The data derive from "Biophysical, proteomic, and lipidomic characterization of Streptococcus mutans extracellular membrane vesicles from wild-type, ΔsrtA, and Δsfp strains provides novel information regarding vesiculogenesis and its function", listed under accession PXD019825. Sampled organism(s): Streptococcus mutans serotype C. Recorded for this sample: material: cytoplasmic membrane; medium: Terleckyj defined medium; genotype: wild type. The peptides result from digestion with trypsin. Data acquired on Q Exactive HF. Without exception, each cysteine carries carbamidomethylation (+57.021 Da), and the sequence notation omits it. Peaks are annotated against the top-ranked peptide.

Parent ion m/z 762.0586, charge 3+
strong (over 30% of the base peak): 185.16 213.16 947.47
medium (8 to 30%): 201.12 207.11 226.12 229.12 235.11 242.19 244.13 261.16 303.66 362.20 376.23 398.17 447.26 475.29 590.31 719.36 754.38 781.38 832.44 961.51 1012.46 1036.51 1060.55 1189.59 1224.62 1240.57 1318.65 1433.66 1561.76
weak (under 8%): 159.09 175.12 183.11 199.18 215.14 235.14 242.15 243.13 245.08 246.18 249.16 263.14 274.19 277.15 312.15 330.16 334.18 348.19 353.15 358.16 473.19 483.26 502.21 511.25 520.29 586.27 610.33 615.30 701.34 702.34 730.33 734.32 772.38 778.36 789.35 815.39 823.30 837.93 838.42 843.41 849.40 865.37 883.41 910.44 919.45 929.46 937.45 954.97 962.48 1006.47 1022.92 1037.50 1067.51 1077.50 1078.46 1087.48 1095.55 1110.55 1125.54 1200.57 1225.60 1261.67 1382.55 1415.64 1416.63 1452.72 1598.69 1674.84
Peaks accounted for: y2+ +NK (261.16), y3+ +T (362.20), y4+ +L (475.29), y5+ +D (590.31), y6+ +E (719.36), y7+ +L (832.44), y8+ +D (947.47), y9+ +L (1060.55), y10+ +E (1189.59), y11+ +E (1318.65), y12+ +D (1433.66), y13+ +K (1561.76), y13++ (781.38), y14+ +L (1674.84), y14++ (837.93), y15++ +Y (919.45), y16++ +A (954.97), y17++ +Y (1036.51), b2+ +LV (213.16), b3+ +Y (376.23), b4+ +A (447.26), b5+ +Y (610.33), b9+ (1095.55), b10+ +E (1224.62), b12+ +LD (1452.72), y2-NH3+ (244.13), y6-H2O+ (701.34), y6-NH3+ (702.34), y8-H2O+ (929.46), y12-H2O+ (1415.64), y12-NH3+ (1416.63), y13-H2O++ (772.38), y15-H2O++ (910.44), a2+ (185.16), internal LD-CO (201.12), internal YA-CO (207.11), internal LT (215.14), internal LD (229.12), internal YA (235.11), internal VY-CO (235.14), internal LK (242.19), internal EL (243.13), internal DE (245.08), internal YL-CO (249.16), internal VY (263.14), internal YL (277.15), internal DLT-H2O (312.15), internal DLT (330.16), internal VYA (334.18), internal AYL (348.19), internal ELD (358.16), internal YAY (398.17), internal DLED (473.19), internal KDEE (502.21), internal YAYL (511.25)
ID: LVYAYLKDEELDLEDLTNK (near certain)
Elemental formula: C103H162N22O36; Calculated monoisotopic mass: 2283.1522 Da; Matched intensity: 74%; Bonds covered: 16 of 18; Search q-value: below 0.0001; Taxon: Streptococcus mutans; Measured neutral mass: 2283.154 Da; Stretches of unproven order: L1-V2, N18-K19